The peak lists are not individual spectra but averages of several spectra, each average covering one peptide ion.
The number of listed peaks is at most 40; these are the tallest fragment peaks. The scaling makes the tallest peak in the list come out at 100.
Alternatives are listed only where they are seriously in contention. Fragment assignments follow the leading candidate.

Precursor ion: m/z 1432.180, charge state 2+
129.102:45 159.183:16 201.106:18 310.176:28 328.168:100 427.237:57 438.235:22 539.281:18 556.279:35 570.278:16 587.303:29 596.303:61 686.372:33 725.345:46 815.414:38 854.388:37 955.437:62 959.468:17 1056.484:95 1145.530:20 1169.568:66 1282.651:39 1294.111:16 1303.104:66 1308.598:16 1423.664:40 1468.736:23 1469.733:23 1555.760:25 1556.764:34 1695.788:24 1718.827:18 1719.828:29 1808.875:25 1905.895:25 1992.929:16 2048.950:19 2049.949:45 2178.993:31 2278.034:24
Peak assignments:
310.176 → y_2 +YK
438.235 → y_3 +Q
539.281 → y_4 +T
596.303 → y_5 +G
725.345 → y_6 +E
854.388 → y_7 +E
955.437 → y_8 +T
1056.484 → y_9 +T
1169.568 → y_10 +L
1282.651 → y_11 +L
1468.736 → y_12 +W
1555.760 → y_13 +S
1718.827 → y_14 +Y
2048.950 → y_18
587.303 → b_5
686.372 → b_6 +V
815.414 → b_7 +E
959.468 → b_9 +GS
1145.530 → b_11 +GE
1308.598 → b_12 +Y
129.102 → y_1-H2O
570.278 → b_5-NH3
1992.929 → b_18-NH3
1423.664 → p-NH3²⁺
328.168 → internal-PMV
427.237 → internal-PMVV
556.279 → internal-PMVVE
1469.733 → y_12+i
1556.764 → y_13+i
1719.828 → y_14+i
2049.949 → y_18+i
Best hit: KMPMVVEGSGEYSWLLTTEEGTQYK (0.99)
Mods: none | Formula: C127H195N29O42S2 | Intensity explained: 82% | Bond coverage: 17 of 24 | Protein match: 4-alpha-glucanotransferase (malQ, P15977) | Protein positions: 65-89 | Stretches of unproven order: K1-V5, G8-S9, G10-E11, Y24-K25

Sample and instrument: Organism: Escherichia coli. Spectra were acquired by HCD fragmentation.